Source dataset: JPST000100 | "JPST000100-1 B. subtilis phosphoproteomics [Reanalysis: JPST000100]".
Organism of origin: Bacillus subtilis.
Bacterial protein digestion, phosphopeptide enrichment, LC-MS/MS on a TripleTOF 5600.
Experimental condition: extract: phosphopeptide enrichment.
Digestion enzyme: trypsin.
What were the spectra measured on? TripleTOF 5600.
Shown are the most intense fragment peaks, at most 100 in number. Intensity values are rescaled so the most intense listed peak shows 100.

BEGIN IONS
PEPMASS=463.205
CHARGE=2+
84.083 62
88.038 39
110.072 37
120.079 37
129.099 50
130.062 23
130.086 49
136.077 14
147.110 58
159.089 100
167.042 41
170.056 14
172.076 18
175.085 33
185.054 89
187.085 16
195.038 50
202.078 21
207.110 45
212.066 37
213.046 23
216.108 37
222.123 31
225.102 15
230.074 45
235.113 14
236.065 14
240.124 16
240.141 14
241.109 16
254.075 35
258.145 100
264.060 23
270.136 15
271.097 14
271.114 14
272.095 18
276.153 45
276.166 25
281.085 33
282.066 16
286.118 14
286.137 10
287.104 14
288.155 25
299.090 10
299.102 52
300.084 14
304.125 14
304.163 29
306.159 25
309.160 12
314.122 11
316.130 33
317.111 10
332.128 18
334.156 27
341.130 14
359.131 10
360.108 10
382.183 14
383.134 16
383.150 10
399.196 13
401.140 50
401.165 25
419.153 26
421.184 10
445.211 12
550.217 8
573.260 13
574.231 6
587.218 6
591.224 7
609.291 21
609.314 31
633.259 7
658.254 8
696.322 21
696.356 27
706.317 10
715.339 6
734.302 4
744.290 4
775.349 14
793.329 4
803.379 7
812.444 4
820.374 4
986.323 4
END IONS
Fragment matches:
258.145: y2-H2O
159.089: imm W
147.110: y1
299.102: b3-H2O
130.086: y1-NH3
230.074: b2
276.153: y2
88.038: a1
120.079: imm F
212.066: b2-H2O
609.314: y4
213.046: b2-NH3
202.078: a2
696.322: y5
300.084: b3-NH3
445.211: y3-NH3
421.184: int SFW
317.111: b3
Rank 1: DNSFWEK (confidence 75%)
Precursor neutral mass: 924.395 Da